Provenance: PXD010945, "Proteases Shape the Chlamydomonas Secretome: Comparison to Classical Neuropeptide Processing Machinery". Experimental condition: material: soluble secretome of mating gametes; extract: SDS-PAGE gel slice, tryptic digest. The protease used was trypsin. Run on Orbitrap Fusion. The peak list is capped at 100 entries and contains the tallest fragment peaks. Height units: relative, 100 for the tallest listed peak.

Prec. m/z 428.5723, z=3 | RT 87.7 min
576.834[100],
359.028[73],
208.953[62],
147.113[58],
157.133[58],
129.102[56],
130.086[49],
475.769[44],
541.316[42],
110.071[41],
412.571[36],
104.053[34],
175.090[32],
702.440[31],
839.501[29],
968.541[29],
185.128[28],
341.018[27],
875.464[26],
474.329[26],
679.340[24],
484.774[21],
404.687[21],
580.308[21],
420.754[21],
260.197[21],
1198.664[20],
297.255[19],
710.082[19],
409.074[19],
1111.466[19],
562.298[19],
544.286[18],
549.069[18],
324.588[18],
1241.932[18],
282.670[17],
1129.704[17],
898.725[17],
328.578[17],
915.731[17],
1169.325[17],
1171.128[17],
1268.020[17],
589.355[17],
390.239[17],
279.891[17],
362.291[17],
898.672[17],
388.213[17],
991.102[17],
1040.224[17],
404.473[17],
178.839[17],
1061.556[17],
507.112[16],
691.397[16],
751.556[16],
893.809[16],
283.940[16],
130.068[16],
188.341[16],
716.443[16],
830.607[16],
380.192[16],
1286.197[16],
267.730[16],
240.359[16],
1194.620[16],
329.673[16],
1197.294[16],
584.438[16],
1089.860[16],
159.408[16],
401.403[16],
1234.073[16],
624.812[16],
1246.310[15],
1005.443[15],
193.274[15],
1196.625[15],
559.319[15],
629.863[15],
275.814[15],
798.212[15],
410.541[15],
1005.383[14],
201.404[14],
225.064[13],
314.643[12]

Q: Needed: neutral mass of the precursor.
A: In daltons, 1282.695, from (m/z − 1.00728) × 3.

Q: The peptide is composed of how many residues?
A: Length: 11 residues.

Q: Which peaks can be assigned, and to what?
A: 104.053 M immonium, 110.071 H immonium, 129.102 y1-H2O+, 130.086 y1-NH3+, 147.113 y1+, 175.090 a2+, 260.197 y2+, 380.192 int LEH, 474.329 y4+, 475.769 y8-H2O++, 484.774 y8++, 541.316 y9++, 576.834 y10++, 589.355 y5+, 702.440 y6+, 839.501 y7+, 968.541 y8+

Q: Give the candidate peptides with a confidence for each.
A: MALEHLDLTIK
Confidence: 99%